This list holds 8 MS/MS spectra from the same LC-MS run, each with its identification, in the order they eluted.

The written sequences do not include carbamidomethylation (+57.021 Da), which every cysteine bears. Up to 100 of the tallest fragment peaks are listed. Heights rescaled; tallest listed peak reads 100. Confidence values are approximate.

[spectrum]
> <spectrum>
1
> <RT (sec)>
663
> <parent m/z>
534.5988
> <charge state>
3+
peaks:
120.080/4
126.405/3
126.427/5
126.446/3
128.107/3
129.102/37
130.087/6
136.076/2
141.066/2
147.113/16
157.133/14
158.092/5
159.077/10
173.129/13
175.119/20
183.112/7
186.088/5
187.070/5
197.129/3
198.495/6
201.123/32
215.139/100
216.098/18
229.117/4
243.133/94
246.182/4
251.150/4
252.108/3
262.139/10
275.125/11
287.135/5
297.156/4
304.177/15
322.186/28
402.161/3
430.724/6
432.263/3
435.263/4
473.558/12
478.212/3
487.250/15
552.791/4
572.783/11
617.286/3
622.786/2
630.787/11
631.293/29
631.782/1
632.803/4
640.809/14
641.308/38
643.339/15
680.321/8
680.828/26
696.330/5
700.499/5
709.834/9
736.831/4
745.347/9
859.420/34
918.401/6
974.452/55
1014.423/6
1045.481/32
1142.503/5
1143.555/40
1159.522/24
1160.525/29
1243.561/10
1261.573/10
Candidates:
1. IEVTNADSERPQDK: firm, 99%
Theoretical neutral mass: 1600.7693 Da
Error: +3.3 ppm
Observed mass: 1600.775 Da
Order not fixed by the main ion series: I1-E2, S8-E9, P11-Q12
Peaks accounted for: 215.139 = a2; 243.133 = b2; 974.452 = y8; 129.102 = y1-H2O; 859.420 = y7; 201.123 = internal-VT; 1045.481 = y9; 1160.525 = y10 iso1; 1159.522 = y10; 216.098 = internal-TN; 147.113 = y1; 643.339 = y5; 487.250 = y4; 173.129 = internal-VT-CO; 630.787 = y11^2; 1243.561 = y11-NH3; 262.139 = y2; 159.077 = internal-AD-CO; 680.321 = y12^2; 183.112 = internal-VT-H2O; 130.087 = y1-NH3; 1142.503 = y10-NH3; 287.135 = internal-TNA; 187.070 = internal-AD; 229.117 = internal-EV; 402.161 = internal-TNAD

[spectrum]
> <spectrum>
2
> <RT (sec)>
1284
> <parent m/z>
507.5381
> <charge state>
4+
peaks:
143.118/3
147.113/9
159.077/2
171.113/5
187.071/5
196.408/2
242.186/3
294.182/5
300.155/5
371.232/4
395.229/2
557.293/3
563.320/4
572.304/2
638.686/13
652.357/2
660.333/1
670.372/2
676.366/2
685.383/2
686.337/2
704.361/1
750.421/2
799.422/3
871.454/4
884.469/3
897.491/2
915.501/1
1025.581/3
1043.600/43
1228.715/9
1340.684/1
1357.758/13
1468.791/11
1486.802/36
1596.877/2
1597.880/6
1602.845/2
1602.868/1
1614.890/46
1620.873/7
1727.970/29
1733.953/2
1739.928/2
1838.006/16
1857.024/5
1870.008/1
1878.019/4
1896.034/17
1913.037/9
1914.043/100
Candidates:
1. LGEIKEEGKPQRVPATFK: firm, 99%
Theoretical neutral mass: 2026.1211 Da
Error: +1.1 ppm
Observed mass: 2026.123 Da
Order not fixed by the main ion series: G8-K9, P10-V13, P14-A15
Peaks accounted for: 1914.043 = y17; 1614.890 = y14; 1043.600 = y9; 1486.802 = y13; 1727.970 = y15; 1896.034 = y17-H2O; 1357.758 = y12; 638.686 = y17^3; 1468.791 = y13-H2O; 1228.715 = y11; 147.113 = y1; 1597.880 = y14-NH3; 171.113 = b2; 1857.024 = y16; 294.182 = y2; 300.155 = b3; 187.071 = internal-GE; 563.320 = y5; 371.232 = internal-EIK; 242.186 = internal-IK; 1025.581 = y9-H2O; 143.118 = a2; 799.422 = b7; 395.229 = y3; 670.372 = b6; 1733.953 = b16; 1596.877 = y14-H2O; 159.077 = internal-GE-CO

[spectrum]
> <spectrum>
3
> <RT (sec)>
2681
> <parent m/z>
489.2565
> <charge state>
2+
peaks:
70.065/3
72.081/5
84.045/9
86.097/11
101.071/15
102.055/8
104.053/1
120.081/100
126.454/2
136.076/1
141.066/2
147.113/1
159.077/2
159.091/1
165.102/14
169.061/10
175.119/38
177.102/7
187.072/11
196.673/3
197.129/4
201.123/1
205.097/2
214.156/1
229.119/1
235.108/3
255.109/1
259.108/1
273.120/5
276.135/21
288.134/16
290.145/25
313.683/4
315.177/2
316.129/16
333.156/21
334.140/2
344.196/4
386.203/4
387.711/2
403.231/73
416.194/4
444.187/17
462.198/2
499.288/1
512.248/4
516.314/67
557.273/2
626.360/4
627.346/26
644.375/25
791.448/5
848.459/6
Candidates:
1. EGFQILDR: firm, 99%
Theoretical neutral mass: 976.4978 Da
Error: +0.7 ppm
Observed mass: 976.498 Da
Order not fixed by the main ion series: none
Peaks accounted for: 120.081 = imm(F); 403.231 = y3; 516.314 = y4; 175.119 = y1; 627.346 = y5-NH3; 644.375 = y5; 290.145 = y2; 276.135 = internal-FQ; 333.156 = internal-GFQ; 444.187 = b4-H2O; 316.129 = b3-H2O; 101.071 = imm(Q); 86.097 = imm(L/I); 187.072 = b2; 169.061 = b2-H2O; 84.045 = imm(E-H2O); 102.055 = a1; 177.102 = internal-GF-CO; 848.459 = y7; 273.120 = y2-NH3; 791.448 = y6; 626.360 = y5-H2O; 313.683 = y5-H2O^2; 386.203 = y3-NH3; 205.097 = internal-GF; 387.711 = y6-NH3^2; 557.273 = b5-H2O; 334.140 = b3; 159.077 = a2; 462.198 = b4; 229.119 = internal-LD; 499.288 = y4-NH3; 201.123 = internal-LD-CO

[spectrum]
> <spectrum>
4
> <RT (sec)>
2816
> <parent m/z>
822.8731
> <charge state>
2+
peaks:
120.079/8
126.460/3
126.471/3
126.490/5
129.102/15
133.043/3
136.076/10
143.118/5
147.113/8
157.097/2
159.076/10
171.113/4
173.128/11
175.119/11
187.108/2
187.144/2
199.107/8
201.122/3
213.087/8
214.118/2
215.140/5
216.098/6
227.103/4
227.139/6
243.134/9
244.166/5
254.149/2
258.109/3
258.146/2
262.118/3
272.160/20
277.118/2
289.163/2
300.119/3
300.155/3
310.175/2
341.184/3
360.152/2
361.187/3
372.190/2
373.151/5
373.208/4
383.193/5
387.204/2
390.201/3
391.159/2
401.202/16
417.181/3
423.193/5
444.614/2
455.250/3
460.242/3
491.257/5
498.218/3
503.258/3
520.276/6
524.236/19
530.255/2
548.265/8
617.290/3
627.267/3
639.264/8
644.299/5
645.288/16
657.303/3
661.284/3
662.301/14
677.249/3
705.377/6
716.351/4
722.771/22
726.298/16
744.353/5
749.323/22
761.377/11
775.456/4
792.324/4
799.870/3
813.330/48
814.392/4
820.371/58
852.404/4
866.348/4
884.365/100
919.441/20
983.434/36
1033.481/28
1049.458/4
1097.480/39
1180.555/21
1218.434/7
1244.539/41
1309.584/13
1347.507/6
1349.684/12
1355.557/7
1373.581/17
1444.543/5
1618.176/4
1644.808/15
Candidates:
1. TGIEFNVASSDTM[Oxidation]EK: firm, 99%
Theoretical neutral mass: 1643.7349 Da
Error: -2.0 ppm
Observed mass: 1643.732 Da
Order not fixed by the main ion series: T1-G2, M13-E14
Peaks accounted for: 884.365 = y8; 820.371 = y8-CH4SO; 813.330 = y7; 1244.539 = y11; 1097.480 = y10; 983.434 = y9; 1033.481 = y10-CH4SO; 272.160 = b3; 919.441 = b9; 524.236 = y4; 1373.581 = y12; 645.288 = b6-NH3; 401.202 = b4; 726.298 = y6; 129.102 = y1-H2O; 662.301 = y6-CH4SO; 1309.584 = y12-CH4SO; 761.377 = b7; 159.076 = b2; 243.134 = internal-IE; 548.265 = b5; 147.113 = y1; 639.264 = y5; 120.079 = imm(F); 1355.557 = y12-H2O; 520.276 = a5; 373.151 = internal-EFN-H2O; 143.118 = internal-GI-CO; 644.299 = b6-H2O; 383.193 = b4-H2O; 744.353 = b7-NH3; 423.193 = y3; 215.140 = internal-IE-CO; 244.166 = a3; 171.113 = internal-GI; 373.208 = a4; 866.348 = y8-H2O; 262.118 = internal-FN; 390.201 = internal-IEF; 300.155 = internal-GIE; 460.242 = y4-CH4SO; 361.187 = internal-FNV; 258.146 = y2-H2O; 254.149 = b3-H2O; 277.118 = internal-EF; 530.255 = b5-H2O; 372.190 = internal-NVAS; 214.118 = internal-NV; 391.159 = internal-EFN

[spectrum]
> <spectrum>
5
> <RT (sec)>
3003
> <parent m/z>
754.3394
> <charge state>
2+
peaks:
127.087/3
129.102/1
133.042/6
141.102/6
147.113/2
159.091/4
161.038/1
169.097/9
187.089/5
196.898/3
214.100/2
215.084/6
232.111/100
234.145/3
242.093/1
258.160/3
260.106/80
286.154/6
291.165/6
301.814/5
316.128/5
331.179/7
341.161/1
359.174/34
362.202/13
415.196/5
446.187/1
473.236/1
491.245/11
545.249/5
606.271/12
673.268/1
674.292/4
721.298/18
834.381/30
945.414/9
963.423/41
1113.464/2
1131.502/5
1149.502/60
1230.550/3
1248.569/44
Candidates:
1. CVVWEIDDEAGSK: firm, 99%
Theoretical neutral mass: 1506.6661 Da
Error: -1.2 ppm
Observed mass: 1506.664 Da
Order not fixed by the main ion series: C1-V2
Peaks accounted for: 232.111 = a2; 260.106 = b2; 1149.502 = y10; 1248.569 = y11; 963.423 = y9; 359.174 = b3; 834.381 = y8; 721.298 = y7; 362.202 = y4; 606.271 = y6; 491.245 = y5; 945.414 = y9-H2O; 331.179 = a3; 286.154 = internal-VW; 291.165 = y3; 133.042 = a1; 415.196 = internal-VWE; 1131.502 = y10-H2O; 316.128 = internal-WE; 545.249 = b4; 159.091 = imm(W); 674.292 = b5; 1230.550 = y11-H2O; 258.160 = internal-VW-CO; 234.145 = y2; 147.113 = y1; 129.102 = y1-H2O; 341.161 = b3-H2O; 473.236 = y5-H2O; 242.093 = b2-H2O

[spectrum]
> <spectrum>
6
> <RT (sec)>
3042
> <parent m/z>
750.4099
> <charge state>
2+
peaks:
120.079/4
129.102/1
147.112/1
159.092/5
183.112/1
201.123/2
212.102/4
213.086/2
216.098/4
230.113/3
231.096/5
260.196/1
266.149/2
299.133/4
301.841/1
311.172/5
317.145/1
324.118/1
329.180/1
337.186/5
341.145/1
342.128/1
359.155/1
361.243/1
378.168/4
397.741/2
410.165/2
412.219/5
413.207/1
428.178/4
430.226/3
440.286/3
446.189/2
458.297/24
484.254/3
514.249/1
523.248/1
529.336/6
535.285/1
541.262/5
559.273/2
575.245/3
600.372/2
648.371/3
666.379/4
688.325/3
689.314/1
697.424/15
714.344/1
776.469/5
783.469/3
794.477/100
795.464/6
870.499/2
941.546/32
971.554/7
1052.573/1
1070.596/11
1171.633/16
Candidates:
1. LSQTEFPPAAPTIK: firm, 99%
Theoretical neutral mass: 1498.8031 Da
Error: +1.4 ppm
Observed mass: 1498.805 Da
Order not fixed by the main ion series: L1-S2
Peaks accounted for: 794.477 = y8; 941.546 = y9; 458.297 = y4; 1171.633 = y11; 697.424 = y7; 1070.596 = y10; 529.336 = y5; 337.186 = internal-PPAA; 412.219 = b4-H2O; 776.469 = y8-H2O; 231.096 = internal-TE; 311.172 = b3-H2O; 541.262 = b5-H2O; 378.168 = internal-TEF; 212.102 = internal-QT-H2O; 299.133 = internal-SQT-H2O; 216.098 = internal-SQ; 120.079 = imm(F); 430.226 = b4; 230.113 = internal-QT; 440.286 = y4-H2O; 688.325 = b6-H2O; 201.123 = b2; 446.189 = internal-SQTE; 213.086 = internal-TE-H2O; 266.149 = internal-PPA; 559.273 = b5; 600.372 = y6; 397.741 = y8^2; 341.145 = internal-QTE-H2O; 317.145 = internal-SQT; 535.285 = internal-PPAAPT; 147.112 = y1; 413.207 = b4-NH3; 260.196 = y2; 689.314 = b6-NH3; 329.180 = b3; 129.102 = y1-H2O; 359.155 = internal-QTE; 183.112 = b2-H2O; 361.243 = y3; 1052.573 = y10-H2O

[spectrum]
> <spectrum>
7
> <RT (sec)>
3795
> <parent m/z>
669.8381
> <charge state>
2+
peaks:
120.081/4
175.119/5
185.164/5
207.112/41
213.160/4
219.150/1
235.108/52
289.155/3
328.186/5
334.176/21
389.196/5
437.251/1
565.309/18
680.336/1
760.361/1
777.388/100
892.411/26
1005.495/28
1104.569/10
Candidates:
1. SFVLDPDQYVR: firm, 99%
Theoretical neutral mass: 1337.6616 Da
Error: +0.1 ppm
Observed mass: 1337.662 Da
Order not fixed by the main ion series: S1-F2, Y9-V10
Peaks accounted for: 777.388 = y6; 235.108 = b2; 207.112 = a2; 1005.495 = y8; 892.411 = y7; 334.176 = b3; 565.309 = y4; 1104.569 = y9; 185.164 = internal-VL-CO; 328.186 = internal-VLD; 389.196 = y6^2; 175.119 = y1; 120.081 = imm(F); 213.160 = internal-VL; 760.361 = y6-NH3; 437.251 = y3; 680.336 = y5

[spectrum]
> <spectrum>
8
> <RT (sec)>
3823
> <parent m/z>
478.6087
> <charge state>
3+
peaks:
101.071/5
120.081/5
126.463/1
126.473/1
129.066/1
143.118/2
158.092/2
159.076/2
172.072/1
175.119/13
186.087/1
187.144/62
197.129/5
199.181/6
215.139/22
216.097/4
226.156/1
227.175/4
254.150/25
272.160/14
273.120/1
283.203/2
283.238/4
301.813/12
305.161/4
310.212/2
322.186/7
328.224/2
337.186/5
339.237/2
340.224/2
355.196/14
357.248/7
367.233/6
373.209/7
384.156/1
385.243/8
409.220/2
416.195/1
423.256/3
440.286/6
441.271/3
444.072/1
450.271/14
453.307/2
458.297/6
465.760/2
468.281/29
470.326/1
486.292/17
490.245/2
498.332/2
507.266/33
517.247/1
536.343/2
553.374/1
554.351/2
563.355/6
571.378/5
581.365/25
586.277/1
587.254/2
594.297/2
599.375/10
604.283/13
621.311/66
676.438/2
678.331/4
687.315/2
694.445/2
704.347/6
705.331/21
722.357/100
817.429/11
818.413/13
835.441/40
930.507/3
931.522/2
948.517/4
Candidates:
1. TLGTLIITNGQFR: firm, 99%
Theoretical neutral mass: 1432.8038 Da
Error: +0.3 ppm
Observed mass: 1432.804 Da
Order not fixed by the main ion series: T1-L2, G10-Q11
Peaks accounted for: 722.357 = y6; 621.311 = y5; 187.144 = a2; 835.441 = y7; 507.266 = y4; 468.281 = b5-H2O; 254.150 = b3-H2O; 581.365 = b6-H2O; 215.139 = b2; 705.331 = y6-NH3; 486.292 = b5; 355.196 = b4-H2O; 272.160 = b3; 818.413 = y7-NH3; 604.283 = y5-NH3; 175.119 = y1; 817.429 = y7-H2O; 599.375 = b6; 385.243 = internal-LGTL; 322.186 = y2; 373.209 = b4; 199.181 = internal-LI-CO; 458.297 = a5; 704.347 = y6-H2O; 571.378 = a6; 101.071 = imm(Q); 120.081 = imm(F); 197.129 = b2-H2O; 948.517 = y8; 227.175 = internal-LI; 216.097 = internal-TN; 305.161 = y2-NH3; 930.507 = y8-H2O; 328.224 = internal-TLI; 158.092 = y1-NH3; 310.212 = internal-TLI-H2O; 409.220 = y7-H2O^2; 159.076 = internal-GT; 465.760 = y8-H2O^2; 694.445 = b7-H2O; 490.245 = y4-NH3; 186.087 = internal-GQ; 172.072 = internal-NG; 273.120 = internal-TNG

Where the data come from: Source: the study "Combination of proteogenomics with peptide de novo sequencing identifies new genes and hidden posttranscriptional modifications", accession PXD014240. The biological source of the sample is Sordaria macrospora. The sample: strain: R19027 (wild type); genotype: wild type; genome: PRJNA391581; material: mycelium; time: 7 days; medium: BMM liquid medium; method: trypsin digestion, pH 8. Protease: trypsin.